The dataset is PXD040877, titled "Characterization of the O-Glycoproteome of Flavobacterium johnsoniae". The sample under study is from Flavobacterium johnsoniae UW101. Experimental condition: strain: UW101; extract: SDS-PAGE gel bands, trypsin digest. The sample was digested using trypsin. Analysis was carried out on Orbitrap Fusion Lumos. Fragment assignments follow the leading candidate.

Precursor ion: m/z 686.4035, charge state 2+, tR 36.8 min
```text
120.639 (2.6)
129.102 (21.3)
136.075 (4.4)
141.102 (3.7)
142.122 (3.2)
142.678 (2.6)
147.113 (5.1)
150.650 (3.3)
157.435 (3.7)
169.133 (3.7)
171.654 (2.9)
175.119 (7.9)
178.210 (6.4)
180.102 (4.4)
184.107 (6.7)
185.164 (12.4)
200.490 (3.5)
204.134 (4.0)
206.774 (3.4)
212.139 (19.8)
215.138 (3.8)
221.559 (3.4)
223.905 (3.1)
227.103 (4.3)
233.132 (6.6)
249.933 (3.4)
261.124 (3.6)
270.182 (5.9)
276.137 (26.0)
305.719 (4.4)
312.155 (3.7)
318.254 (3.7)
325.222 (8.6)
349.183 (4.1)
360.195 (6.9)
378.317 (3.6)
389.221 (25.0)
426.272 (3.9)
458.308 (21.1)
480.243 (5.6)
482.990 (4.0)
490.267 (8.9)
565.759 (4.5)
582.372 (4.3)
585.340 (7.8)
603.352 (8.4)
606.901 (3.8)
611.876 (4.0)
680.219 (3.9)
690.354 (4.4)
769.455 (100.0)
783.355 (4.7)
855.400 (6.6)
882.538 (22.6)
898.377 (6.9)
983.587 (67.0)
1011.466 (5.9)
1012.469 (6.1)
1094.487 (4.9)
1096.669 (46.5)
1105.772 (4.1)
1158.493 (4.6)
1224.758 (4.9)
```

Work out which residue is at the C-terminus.
It is arginine (R).

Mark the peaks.
y1 +R	175.119
y4 +AVI	458.308
y7 +PVD	769.455
y8 +I	882.538
y9 +T	983.587
y10 +L	1096.669
y11 +K	1224.758
b2 +M[Oxidation]K	276.137
b3 +L	389.221
b4 +T	490.267
b5 +I	603.352
b2-CH4SO	212.139
b3-CH4SO	325.222
b4-CH4SO	426.272
b5-H2O	585.340
int LT	215.138
int PVD	312.155

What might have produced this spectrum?
M[Oxidation]KLTIPVDAVIR
Estimated confidence: 99%
Probably mixed in: VIM[Oxidation]IDSTDFEGK, 2+, precursor 685.83. Ions: y1 147.113, y2 204.134, b3 360.195, y4 480.243, y7 783.355, y8 898.377, y9 1011.466, y10 1158.493